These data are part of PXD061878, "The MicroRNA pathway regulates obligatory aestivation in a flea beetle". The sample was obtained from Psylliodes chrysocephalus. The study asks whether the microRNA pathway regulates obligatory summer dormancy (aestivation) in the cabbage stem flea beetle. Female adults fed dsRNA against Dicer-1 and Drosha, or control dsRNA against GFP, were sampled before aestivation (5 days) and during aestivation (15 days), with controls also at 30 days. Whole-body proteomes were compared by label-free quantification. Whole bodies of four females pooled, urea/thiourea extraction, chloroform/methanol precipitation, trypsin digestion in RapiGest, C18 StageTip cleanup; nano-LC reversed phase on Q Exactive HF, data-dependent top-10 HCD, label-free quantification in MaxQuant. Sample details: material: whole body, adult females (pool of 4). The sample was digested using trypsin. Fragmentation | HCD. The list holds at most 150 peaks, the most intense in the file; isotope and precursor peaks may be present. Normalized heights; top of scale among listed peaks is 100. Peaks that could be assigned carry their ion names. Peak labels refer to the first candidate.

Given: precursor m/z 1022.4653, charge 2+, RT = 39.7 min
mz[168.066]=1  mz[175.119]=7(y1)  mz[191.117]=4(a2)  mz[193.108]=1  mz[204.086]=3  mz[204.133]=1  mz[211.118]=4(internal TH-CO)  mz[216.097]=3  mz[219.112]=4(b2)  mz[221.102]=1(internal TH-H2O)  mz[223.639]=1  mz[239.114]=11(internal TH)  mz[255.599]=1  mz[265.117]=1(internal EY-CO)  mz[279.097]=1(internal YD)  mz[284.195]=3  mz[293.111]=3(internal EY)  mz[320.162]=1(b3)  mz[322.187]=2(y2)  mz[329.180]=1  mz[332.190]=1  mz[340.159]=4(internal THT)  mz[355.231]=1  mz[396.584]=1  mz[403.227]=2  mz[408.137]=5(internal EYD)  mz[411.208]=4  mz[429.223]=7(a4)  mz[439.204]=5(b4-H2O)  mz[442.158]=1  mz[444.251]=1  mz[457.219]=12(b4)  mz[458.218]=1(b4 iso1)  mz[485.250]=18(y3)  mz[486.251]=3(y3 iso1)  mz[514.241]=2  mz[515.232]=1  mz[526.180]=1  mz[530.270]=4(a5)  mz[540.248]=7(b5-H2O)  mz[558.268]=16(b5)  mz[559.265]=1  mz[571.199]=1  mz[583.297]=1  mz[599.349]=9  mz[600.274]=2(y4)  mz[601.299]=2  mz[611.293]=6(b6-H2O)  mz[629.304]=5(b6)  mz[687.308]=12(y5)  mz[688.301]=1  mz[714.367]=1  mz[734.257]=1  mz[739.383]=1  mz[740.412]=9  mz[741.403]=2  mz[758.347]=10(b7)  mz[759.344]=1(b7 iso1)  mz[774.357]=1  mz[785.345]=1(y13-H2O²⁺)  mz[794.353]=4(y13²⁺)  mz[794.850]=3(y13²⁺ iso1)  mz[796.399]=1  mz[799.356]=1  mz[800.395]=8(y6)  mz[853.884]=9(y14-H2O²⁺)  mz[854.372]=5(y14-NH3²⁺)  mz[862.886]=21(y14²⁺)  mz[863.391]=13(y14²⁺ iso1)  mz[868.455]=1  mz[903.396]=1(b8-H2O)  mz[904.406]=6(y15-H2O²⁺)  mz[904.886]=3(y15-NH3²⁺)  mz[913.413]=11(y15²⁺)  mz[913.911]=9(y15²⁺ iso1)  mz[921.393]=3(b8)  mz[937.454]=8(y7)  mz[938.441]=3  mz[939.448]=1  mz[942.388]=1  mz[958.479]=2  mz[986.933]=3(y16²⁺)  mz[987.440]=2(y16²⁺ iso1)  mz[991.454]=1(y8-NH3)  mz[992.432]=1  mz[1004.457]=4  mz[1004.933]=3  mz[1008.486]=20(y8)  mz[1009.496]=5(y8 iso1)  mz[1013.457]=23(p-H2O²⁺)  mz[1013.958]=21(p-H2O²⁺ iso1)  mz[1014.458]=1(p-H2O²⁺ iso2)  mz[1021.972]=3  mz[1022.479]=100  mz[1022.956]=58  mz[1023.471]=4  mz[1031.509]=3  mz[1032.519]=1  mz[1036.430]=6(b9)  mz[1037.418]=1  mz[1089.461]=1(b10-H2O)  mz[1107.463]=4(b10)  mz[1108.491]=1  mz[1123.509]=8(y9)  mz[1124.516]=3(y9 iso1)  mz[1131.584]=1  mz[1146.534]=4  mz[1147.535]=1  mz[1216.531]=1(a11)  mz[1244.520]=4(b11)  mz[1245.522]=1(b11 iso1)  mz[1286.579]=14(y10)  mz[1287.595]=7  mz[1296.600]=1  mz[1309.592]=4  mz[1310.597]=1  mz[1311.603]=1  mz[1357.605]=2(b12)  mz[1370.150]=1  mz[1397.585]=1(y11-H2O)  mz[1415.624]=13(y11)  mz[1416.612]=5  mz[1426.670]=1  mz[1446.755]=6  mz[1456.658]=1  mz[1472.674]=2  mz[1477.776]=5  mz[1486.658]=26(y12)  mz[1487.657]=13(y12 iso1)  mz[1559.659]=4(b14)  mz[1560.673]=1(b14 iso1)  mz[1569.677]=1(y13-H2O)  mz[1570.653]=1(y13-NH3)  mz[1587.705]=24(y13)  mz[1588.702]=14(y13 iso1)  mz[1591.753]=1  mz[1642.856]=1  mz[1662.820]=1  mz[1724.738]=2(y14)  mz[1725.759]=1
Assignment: AFTHTAEYDAHISDYFR
Estimated confidence: 99%
Explained intensity: 62%
Bonds covered: 16 of 16
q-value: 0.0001
Protein: Bifunctional purine biosynthesis protein ATIC (PSYICH_LOCUS1701, A0A9P0CFK2)
Organism: Psylliodes chrysocephalus
Residues the ladder does not order: none